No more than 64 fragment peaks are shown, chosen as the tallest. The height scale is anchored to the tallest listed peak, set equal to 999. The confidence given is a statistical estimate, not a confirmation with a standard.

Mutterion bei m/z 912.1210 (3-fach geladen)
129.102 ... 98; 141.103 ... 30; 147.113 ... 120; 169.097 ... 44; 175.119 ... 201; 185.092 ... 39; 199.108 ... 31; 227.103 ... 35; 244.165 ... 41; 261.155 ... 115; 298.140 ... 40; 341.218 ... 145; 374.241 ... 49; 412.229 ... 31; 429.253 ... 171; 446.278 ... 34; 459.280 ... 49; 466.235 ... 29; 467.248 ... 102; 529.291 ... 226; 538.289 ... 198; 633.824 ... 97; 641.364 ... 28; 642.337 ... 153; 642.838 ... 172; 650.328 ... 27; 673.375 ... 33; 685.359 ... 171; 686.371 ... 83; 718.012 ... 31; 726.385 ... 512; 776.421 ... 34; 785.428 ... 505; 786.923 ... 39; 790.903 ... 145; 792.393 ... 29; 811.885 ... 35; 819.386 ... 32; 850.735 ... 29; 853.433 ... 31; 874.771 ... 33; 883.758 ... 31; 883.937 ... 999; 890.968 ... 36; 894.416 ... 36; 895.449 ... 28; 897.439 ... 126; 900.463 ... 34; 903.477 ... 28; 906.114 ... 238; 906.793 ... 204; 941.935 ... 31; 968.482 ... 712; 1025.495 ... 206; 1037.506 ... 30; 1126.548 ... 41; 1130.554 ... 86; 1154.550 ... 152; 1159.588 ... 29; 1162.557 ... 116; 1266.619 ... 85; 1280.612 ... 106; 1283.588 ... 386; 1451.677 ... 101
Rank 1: [+42.0106]-AAARATTPADGEEPAPEAEALAAARER
How sure: 99%
PTMs: acetylation on the N-terminus
Theoretical neutral mass: 2733.3318 Da
Intensity explained: 65%
Cleavages seen: 13 of 26
From protein: EKC/KEOPS complex subunit TP53RK (TP53RK, Q96S44)
Organism: Homo sapiens
Precursor neutral mass: 2733.341 Da
Order taken from the database: A1-A2, A3-R4, P8-D10, P14-A15, P16-E17, A18-E19, A20-L21, A22-E26
Ions assigned: 175.119 is y1 +R; 673.375 is y6; 429.253 is y8^2+ +AL; 529.291 is y10^2+ +AE; 642.337 is y12^2+ +PE; 726.385 is y14^2+ +PA; 790.903 is y15^2+ +E; 883.937 is y17^2+ +GE; 1126.548 is y22^2+; 185.092 is b2 +[+42.0106]-AA; 412.229 is b4 +AR; 685.359 is b7 +ATT; 968.482 is b10 +PAD; 1025.495 is b11 +G; 1154.550 is b12 +E; 1283.588 is b13 +E; 1451.677 is b15 +PA; 1280.612 is b26^2+; 633.824 is y12-NH3^2+; 466.235 is b5-NH3; 906.114 is precursor-H2O^3+; 141.103 is int(PA-CO); 169.097 is int(PA); 199.108 is int(TP); 227.103 is int(EP); 298.140 is int(EPA); 642.838 is y12^2+ iso1

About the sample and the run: Sample species: Homo sapiens. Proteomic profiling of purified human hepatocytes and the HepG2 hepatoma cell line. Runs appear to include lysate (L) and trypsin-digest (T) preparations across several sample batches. Sample conditions: method: Q Exactive, LC-MS/MS. The proteins were cleaved with trypsin. Method used for fragmentation: HCD.